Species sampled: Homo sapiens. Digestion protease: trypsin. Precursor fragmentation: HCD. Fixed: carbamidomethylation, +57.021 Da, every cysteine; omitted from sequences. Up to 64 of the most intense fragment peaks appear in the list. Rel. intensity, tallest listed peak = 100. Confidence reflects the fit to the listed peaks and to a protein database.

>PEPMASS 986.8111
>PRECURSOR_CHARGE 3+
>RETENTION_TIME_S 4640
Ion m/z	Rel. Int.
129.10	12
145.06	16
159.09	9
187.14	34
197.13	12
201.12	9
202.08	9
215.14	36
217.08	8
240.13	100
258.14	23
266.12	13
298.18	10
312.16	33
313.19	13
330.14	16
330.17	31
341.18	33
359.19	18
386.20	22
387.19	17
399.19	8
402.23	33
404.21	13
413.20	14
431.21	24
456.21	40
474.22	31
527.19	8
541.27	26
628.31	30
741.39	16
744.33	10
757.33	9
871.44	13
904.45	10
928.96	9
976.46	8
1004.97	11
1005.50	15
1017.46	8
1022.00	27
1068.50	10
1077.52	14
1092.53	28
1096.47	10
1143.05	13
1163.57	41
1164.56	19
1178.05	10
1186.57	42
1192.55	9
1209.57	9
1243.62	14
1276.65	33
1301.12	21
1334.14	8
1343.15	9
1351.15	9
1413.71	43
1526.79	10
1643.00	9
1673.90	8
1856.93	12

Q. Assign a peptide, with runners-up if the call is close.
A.
1) (+43.01)-TLTDISNQWDNTLHLASTYLSHQEK (high, 99%)

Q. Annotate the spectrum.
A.
- y1-H2O, 129.10
- b1, 145.06
- imm. W, 159.09
- int LT-CO, 187.14
- int LT-H2O, 197.13
- int IS, 201.12
- int SN, 202.08
- int LT, 215.14
- int TD, 217.08
- b2-H2O, 240.13
- b2, 258.14
- int HQ, 266.12
- int LTD-H2O, 312.16
- int SNQ, 330.14
- int LTD, 330.17
- b3-H2O, 341.18
- b3, 359.19
- y3-H2O, 386.20
- y3-NH3, 387.19
- y3, 404.21
- b4-H2O, 456.21
- b4, 474.22
- y4, 541.27
- y5, 628.31
- y6, 741.39
- y15^2, 871.44
- y7, 904.45
- y16^2, 928.96
- y8, 1005.50
- y17^2, 1022.00
- y18-NH3^2, 1077.52
- y9, 1092.53
- y19^2, 1143.05
- y10, 1163.57
- y20-NH3^2, 1178.05
- y20^2, 1186.57
- b21^2, 1209.57
- y11, 1276.65
- y23^2, 1351.15
- y12, 1413.71
- y13, 1526.79
- y16, 1856.93